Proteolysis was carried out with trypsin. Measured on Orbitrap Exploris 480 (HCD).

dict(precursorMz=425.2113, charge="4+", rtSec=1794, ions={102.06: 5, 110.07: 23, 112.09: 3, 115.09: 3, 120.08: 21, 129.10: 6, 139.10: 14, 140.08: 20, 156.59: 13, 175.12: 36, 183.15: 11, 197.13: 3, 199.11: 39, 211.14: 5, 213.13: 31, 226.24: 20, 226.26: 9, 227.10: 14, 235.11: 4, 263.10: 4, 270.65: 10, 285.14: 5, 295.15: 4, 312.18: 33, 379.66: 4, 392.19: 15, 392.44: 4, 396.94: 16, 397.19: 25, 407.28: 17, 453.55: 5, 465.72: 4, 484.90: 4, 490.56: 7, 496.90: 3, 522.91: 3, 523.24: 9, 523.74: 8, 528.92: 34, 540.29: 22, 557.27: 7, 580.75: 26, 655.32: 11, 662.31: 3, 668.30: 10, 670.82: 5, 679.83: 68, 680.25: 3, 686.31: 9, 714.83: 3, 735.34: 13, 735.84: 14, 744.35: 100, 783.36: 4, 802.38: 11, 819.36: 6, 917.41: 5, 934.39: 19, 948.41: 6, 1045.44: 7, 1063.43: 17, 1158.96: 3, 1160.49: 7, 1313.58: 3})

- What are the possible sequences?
  IPEGERVDFDDIHR
Estimated confidence: confident

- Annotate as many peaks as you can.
  102.06 imm E | 110.07 imm H | 112.09 imm R-NH3 | 120.08 imm F | 156.59 y(2)++ | 175.12 y(1) | 183.15 a(2) | 199.11 internal PE-CO | 211.14 b(2) | 213.13 y(3)++ | 227.10 internal PE | 235.11 internal DF-CO | 263.10 internal DF | 270.65 y(4)++ | 295.15 y(2)-NH3 | 312.18 y(2) | 396.94 y(13)++++ | 397.19 y(13)++++ iso1 | 453.55 y(11)+++ | 528.92 y(13)+++ | 540.29 y(4) | 655.32 y(5) | 670.82 y(11)-H2O++ | 679.83 y(11)++ | 735.34 y(12)-H2O++ | 735.84 y(12)-NH3++ | 744.35 y(12)++ | 802.38 y(6) | 917.41 y(7)